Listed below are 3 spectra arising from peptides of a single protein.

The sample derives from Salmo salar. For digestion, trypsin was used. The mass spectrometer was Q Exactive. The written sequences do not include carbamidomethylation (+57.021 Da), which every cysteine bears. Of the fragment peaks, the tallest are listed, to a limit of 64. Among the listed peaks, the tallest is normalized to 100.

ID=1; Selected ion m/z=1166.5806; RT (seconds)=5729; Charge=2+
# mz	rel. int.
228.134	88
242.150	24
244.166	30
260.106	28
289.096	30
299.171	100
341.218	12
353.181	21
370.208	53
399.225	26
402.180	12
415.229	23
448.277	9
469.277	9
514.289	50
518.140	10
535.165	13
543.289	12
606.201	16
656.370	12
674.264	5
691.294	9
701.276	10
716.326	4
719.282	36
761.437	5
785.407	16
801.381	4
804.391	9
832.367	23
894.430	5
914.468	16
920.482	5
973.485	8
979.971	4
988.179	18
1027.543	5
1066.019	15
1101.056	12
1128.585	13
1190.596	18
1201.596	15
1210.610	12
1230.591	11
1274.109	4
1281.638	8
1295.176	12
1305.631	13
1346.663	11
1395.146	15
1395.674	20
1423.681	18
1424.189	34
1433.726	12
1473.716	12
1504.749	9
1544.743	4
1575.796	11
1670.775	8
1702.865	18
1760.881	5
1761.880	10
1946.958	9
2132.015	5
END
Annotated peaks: 244.166 -> y2, 415.229 -> y4, 1190.596 -> y10, 914.468 -> y8, 785.407 -> y7, 543.289 -> y5, 656.370 -> y6, 1433.726 -> y12, 1575.796 -> y14, 1761.880 -> y16+i, 1504.749 -> y13, 973.485 -> y18²⁺, 1760.881 -> y16, 2132.015 -> y20, 1027.543 -> y9
Best hit: SLGEGQGQAAKDYIEELQGNPK
Chance of being right: 99%

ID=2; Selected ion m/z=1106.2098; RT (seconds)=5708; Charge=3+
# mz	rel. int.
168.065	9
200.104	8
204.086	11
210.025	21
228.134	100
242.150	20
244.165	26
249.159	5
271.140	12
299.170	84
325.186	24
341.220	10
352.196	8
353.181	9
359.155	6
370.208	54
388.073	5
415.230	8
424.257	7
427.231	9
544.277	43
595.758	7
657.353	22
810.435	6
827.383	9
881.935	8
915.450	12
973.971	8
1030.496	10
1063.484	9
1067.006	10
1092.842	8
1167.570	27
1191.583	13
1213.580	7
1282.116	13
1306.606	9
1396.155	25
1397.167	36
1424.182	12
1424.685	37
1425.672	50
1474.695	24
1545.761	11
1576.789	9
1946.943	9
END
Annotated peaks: 228.134 -> b2, 299.170 -> b3, 370.208 -> b4, 544.277 -> y5, 1424.685 -> y27²⁺, 1167.570 -> b12-NH3, 244.165 -> y2, 1396.155 -> y26²⁺, 325.186 -> internal AVGP, 657.353 -> y6, 242.150 -> internal AAV, 1282.116 -> y24²⁺, 1191.583 -> y10, 915.450 -> y8, 271.140 -> internal QAA, 1067.006 -> y20²⁺, 1030.496 -> y30³⁺, 353.181 -> b4-NH3, 1946.943 -> y18, 1306.606 -> y11, 1576.789 -> y14, 352.196 -> b4-H2O, 415.230 -> y4, 200.104 -> internal QA, 973.971 -> y18²⁺
Best hit: VQAAVGPMTESLGEGQGQAAKDYIEELQ(deam)GNPK
Chance of being right: 85%
Other candidates: VQAAVGPMTESLGEGQGQAAKDYIEELQGN(deam)PK [10%]

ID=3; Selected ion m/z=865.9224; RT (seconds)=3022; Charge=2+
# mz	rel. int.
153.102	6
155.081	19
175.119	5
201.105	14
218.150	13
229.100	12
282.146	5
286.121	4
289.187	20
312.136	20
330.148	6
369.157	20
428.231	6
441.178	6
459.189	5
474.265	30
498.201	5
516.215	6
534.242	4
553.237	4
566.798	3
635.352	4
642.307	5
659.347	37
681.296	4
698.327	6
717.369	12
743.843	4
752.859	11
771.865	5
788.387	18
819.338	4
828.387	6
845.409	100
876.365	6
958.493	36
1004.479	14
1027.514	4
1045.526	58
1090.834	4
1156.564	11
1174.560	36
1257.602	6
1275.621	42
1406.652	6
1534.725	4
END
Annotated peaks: 845.409 -> y9, 1045.526 -> y11, 1275.621 -> y13, 659.347 -> y7, 958.493 -> y10, 1174.560 -> y12, 474.265 -> y5, 312.136 -> internal PMT-H2O, 289.187 -> y3, 155.081 -> internal GP, 788.387 -> y8, 201.105 -> internal PM-CO, 218.150 -> y2, 229.100 -> internal PM, 1156.564 -> y12-H2O, 330.148 -> internal PMT, 1406.652 -> y14, 153.102 -> b2-H2O, 828.387 -> y9-NH3, 459.189 -> internal PMTE, 771.865 -> y16-H2O²⁺, 743.843 -> y15-NH3²⁺, 286.121 -> internal GPM, 1027.514 -> y11-H2O
Best hit: AVGPMTESLGEGQGQAAK
Chance of being right: 99%

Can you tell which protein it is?
Apolipoprotein A-II (apoa2, A0A1S3N7Q2).

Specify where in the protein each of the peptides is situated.
VQAAVGPMTESLGEGQGQAAKDYIEELQGNPK (51-82), AVGPMTESLGEGQGQAAK (54-71), SLGEGQGQAAKDYIEELQGNPK (61-82).

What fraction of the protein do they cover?
22%, that is 32 of 143 residues.